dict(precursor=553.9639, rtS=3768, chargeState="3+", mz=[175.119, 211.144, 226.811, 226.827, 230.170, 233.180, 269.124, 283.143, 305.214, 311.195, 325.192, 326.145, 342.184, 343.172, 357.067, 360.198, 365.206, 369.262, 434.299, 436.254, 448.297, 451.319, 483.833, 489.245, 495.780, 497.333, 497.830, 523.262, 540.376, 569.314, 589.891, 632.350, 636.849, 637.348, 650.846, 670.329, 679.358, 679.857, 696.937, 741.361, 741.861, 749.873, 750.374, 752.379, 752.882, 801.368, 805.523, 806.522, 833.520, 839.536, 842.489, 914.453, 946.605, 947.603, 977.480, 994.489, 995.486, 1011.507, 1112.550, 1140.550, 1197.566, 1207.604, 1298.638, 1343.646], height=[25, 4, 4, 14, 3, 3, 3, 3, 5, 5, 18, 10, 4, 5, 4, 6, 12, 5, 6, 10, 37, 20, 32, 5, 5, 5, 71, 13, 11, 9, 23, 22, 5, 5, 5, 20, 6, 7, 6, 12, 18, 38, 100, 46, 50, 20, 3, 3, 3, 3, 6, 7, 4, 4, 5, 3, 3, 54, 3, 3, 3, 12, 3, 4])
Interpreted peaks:
* 175.119 = y1
* 305.214 = cleaved tag
* 325.192 = b3++
* 342.184 = internal PLM
* 343.172 = y3-NH3
* 360.198 = y3
* 365.206 = b4-NH3++
* 436.254 = b1
* 495.780 = b6++
* 523.262 = y4
* 569.314 = b7++
* 632.350 = b3-NH3
* 650.846 = b8++
* 670.329 = y5
* 679.358 = b9++
* 679.857 = b9++ isotope
* 801.368 = y6
* 842.489 = b5-NH3
* 914.453 = y7
* 994.489 = y8-NH3
* 995.486 = y8-NH3 isotope
* 1011.507 = y8
* 1207.604 = y10-NH3
First choice: (tmtpro)-MGRPLMFYGQR [almost certain]
PTMs: a TMTpro tag on the N-terminus
Calculated monoisotopic mass: 1658.8710 Da
Mass error: -0.7 ppm
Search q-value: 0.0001
Order not shown by the fragments: G2-R3

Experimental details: enzyme=trypsin. Instrument | Orbitrap Fusion Lumos.